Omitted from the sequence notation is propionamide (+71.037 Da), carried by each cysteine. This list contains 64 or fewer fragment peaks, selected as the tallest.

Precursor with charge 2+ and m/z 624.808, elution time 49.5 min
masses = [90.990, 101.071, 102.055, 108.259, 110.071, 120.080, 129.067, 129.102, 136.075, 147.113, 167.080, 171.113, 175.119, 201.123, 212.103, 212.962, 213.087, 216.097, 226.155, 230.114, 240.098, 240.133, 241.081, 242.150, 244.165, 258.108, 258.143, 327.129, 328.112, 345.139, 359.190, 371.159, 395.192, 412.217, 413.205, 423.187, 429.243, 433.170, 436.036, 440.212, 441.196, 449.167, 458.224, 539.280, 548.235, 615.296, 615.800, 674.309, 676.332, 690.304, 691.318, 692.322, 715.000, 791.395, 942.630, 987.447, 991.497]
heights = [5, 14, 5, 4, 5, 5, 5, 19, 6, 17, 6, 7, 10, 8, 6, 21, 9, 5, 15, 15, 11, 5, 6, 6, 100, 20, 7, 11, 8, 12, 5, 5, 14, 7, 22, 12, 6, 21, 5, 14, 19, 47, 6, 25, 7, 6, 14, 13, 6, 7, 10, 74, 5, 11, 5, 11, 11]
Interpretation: QESLVP[Oxidation]GYDPK
Probability correct: 0.70
Could also be: none
Annotated peaks: a1 (101.071), E immonium (102.055), y1-H2O (129.102), Y immonium (136.075), y1 (147.113), internal SL (201.123), internal DP (213.087), y2-H2O (226.155), a2 (230.114), b2-H2O (240.098), b2-NH3 (241.081), y2 (244.165), b2 (258.108), b3-H2O (327.129), b3-NH3 (328.112), b3 (345.139), y3 (359.190), internal GYDP (433.170), b4-H2O (440.212), b4-NH3 (441.196), internal P[Oxidation]GYD (449.167), b4 (458.224), b5-H2O (539.280), p-H2O++ (615.800), y6-H2O (674.309), y6 (692.322), y7 (791.395), b9-H2O (987.447), y9 (991.497)

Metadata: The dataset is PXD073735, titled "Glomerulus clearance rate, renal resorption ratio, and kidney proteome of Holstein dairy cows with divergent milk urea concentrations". Sample source (organism): Bos taurus. The sample: strain: German Holstein; material: kidney cortex and medulla; medium: total mixed ration, 15% crude protein. Protease for the digest: trypsin. Measured on Q Exactive HF.